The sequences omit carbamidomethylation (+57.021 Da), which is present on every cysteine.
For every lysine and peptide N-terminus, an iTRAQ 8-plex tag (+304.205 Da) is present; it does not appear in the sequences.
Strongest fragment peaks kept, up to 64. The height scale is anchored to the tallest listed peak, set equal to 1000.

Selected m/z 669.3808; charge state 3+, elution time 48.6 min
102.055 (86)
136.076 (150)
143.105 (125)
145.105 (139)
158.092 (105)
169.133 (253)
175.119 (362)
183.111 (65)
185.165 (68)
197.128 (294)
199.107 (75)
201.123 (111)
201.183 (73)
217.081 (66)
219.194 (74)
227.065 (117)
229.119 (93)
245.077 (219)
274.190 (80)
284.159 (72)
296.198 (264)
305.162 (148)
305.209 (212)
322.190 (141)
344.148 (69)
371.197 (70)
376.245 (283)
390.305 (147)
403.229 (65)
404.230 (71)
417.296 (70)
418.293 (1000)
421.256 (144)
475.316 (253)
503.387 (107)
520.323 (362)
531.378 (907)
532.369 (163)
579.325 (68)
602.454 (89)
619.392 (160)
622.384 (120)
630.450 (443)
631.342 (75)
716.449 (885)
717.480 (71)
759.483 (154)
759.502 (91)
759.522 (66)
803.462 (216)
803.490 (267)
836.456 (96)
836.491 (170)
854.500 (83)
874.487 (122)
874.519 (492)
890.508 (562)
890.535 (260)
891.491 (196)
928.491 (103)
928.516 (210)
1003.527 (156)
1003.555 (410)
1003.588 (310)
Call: ILVEDELSSPVVVFR (confidence 0.99)
PTMs: only the fixed ones
Error: -9.8 ppm
Intensity explained: 69%
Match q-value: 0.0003
From protein: Pyridoxal-dependent decarboxylase domain-containing protein 1 (PDXDC1, A0ABI7Y0Y9)
Location: 406-420
Protein's organism: Felis catus
Assigned peaks: y1 at 175.119, y2 at 322.190, y3 at 421.256, y4 at 520.323, y5 at 619.392, y6 at 716.449, y7 at 803.490, y8 at 890.508, y9 at 1003.588, b1 at 418.293, b2 at 531.378, b3 at 630.450, b4 at 759.483, b5 at 874.519, b6 at 1003.555, y1-17 at 158.092, y2-17 at 305.162, y3-17 at 404.230, a1 at 390.305, a2 at 503.387, a3 at 602.454, internal PV-28 at 169.133, internal LS-18 at 183.111, internal PV at 197.128, internal LS at 201.123, internal ED-28 at 217.081, internal ED-18 at 227.065, internal VE at 229.119, internal ED at 245.077, internal SPV at 284.159, internal PVV at 296.198, immonium E at 102.055

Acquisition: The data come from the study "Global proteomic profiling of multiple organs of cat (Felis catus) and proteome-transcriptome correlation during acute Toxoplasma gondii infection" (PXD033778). Organism(s): Felis catus. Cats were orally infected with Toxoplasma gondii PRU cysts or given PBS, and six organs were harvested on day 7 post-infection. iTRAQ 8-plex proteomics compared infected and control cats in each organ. Conditions of this sample: time: 7 days post-infection. The sample was digested using trypsin. What were the spectra measured on? TripleTOF 5600.